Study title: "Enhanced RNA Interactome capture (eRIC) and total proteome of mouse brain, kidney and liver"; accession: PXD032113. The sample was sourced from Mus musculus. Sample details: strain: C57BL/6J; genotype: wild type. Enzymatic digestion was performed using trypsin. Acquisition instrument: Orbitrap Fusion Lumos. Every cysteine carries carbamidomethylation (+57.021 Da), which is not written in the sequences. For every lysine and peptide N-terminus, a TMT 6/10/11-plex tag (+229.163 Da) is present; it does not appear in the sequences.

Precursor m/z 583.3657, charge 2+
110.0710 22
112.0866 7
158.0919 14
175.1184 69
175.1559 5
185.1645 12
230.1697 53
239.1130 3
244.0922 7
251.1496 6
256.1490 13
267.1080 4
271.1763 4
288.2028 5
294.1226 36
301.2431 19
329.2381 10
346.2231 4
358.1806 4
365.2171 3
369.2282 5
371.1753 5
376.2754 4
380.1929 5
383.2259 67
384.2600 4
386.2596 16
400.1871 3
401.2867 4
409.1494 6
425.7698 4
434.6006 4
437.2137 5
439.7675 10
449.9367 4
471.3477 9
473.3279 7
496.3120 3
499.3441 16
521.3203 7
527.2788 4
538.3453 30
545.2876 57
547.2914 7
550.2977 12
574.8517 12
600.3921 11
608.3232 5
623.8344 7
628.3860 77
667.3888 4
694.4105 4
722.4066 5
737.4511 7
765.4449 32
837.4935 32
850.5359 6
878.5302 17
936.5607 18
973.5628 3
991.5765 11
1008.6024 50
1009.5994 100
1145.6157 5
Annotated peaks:
Imm-H	110.0710
Imm-R-NH3	112.0866
y1-NH3+	158.0919
y1+	175.1184
intact tag	230.1697
EH-CO internal	239.1130
HL internal	251.1496
EH internal	267.1080
y2-NH3+	271.1763
y2+	288.2028
a1+	301.2431
b1+	329.2381
IEH internal	380.1929
b5++	383.2259
y3-NH3+	384.2600
b2+	386.2596
y3+	401.2867
GIEH internal	437.2137
b6++	439.7675
a3+	471.3477
b7++	496.3120
b3+	499.3441
y4-NH3+	521.3203
y4+	538.3453
prec-NH3++	574.8517
a4+	600.3921
b4+	628.3860
y5+	667.3888
a5+	737.4511
b5+	765.4449
y7+	837.4935
a6+	850.5359
b6+	878.5302
Candidate: VGIEHLLR (99%)
Formula: C50[13C]4H93N14[15N]O13
Theoretical neutral mass: 1164.7182 Da
Error: -1.1 ppm
Share of listed intensity explained: 59%
Protein: Collagen alpha-3(VI) chain (Col6a3, E9PWQ3)
Protein's organism: Mus musculus
Observed mass: 1164.717 Da
Residues the ladder does not order: none